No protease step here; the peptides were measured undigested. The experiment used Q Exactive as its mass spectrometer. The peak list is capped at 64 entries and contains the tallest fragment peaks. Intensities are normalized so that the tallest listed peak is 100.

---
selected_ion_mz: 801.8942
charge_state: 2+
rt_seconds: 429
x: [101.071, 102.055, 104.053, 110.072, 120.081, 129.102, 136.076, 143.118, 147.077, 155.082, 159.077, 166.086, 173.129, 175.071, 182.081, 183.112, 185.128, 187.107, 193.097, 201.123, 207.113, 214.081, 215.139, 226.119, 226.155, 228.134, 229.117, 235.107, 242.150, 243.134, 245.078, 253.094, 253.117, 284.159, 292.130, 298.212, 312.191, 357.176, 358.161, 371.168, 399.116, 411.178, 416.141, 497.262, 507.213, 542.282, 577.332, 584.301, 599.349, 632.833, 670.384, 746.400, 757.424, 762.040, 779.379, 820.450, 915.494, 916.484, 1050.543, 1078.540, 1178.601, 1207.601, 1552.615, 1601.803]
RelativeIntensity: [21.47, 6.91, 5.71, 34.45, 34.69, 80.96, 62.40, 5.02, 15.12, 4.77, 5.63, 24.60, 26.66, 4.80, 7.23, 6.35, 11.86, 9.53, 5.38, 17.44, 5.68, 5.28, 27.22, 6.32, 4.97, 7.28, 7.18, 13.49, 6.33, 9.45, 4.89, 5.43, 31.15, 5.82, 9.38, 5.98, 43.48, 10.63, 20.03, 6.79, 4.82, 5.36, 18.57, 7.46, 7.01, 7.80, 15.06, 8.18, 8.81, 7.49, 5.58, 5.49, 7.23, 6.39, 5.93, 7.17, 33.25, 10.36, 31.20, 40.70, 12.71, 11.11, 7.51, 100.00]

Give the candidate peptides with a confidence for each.
RLSLEASTGYQGSSF
Match confidence: high

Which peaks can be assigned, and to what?
Imm-Y 136.08
b10 1078.54
Imm-F 120.08
b9 915.49
y2 253.12
y1 166.09
Imm-Q 101.07
y2-H2O 235.11
b5 599.35
b7 757.42
y5-H2O 507.21
Imm-E 102.06
b6 670.38

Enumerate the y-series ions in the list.
y1 and y2.

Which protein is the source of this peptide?
Protein-glutamine gamma-glutamyltransferase 2 (Tgm2, P21981), residues 116 to 130.

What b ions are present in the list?
b5, b6, b7, b9 and b10.

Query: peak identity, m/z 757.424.
The m/z 757.424 peak is b7, meaning the first 7 residues (RLSLEAS), charge 1+.